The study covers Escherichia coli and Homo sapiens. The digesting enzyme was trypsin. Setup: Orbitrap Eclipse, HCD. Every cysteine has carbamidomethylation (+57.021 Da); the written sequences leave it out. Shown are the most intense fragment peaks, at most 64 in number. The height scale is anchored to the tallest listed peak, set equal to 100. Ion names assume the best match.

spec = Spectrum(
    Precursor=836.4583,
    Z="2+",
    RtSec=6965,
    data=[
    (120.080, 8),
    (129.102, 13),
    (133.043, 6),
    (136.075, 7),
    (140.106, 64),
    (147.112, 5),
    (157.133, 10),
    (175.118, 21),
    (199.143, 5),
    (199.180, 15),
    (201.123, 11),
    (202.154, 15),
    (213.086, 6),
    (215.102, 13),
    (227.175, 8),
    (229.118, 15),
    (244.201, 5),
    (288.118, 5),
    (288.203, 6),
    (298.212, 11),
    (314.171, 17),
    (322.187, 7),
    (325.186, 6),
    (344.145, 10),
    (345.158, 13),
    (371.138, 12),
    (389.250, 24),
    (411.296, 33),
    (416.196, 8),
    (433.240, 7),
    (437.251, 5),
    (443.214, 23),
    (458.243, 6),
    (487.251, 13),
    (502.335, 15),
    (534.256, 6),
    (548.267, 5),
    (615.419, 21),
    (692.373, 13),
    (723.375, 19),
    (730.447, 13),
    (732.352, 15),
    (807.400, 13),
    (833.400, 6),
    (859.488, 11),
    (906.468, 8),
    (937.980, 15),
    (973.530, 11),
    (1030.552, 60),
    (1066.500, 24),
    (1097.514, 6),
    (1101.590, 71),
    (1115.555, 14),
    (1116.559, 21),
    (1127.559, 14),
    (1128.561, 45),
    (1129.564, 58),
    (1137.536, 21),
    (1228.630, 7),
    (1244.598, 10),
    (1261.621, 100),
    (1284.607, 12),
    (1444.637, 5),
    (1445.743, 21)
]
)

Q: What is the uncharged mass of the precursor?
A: 1670.902 Da. Working: subtract the proton mass 1.00728 from the m/z, then multiply by 2.

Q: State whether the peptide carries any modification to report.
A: Yes, it bears propionylation on K3.

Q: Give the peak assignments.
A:
imm(C(cam)) 133.043
y(1) 175.118
a(2) 199.180
internal DI-CO 201.123
b(2) 227.175
internal DI 229.118
y(2) 288.203
internal LK(prop) 298.212
internal K(prop)C 345.158
y(3) 389.250
b(3) 411.296
internal K(prop)CA 416.196
internal LK(prop)C 458.243
y(4) 502.335
y(5) 615.419
y(12) 2+ 723.375
y(6) 730.447
y(7) 859.488
y(8) 973.530
y(9) 1030.552
y(10) 1101.590
y(11)-NH3 1244.598
y(11) 1261.621
y(12) 1445.743

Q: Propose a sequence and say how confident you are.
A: ILK(prop)CAGNEDIITLR (90%)

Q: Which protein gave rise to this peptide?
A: Proliferating cell nuclear antigen (PCNA, P12004, Homo sapiens), residues 78 to 91.

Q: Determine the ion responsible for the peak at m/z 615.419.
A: At m/z 615.419: y(5), corresponding to the last 5 residues (IITLR), charge 1+.

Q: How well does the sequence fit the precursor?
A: Error -0.3 ppm vs. calculated m/z 836.4585.

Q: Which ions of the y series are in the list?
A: y1, y2, y3, y4, y5, y6, y7, y8, y9, y10, y11 and y12.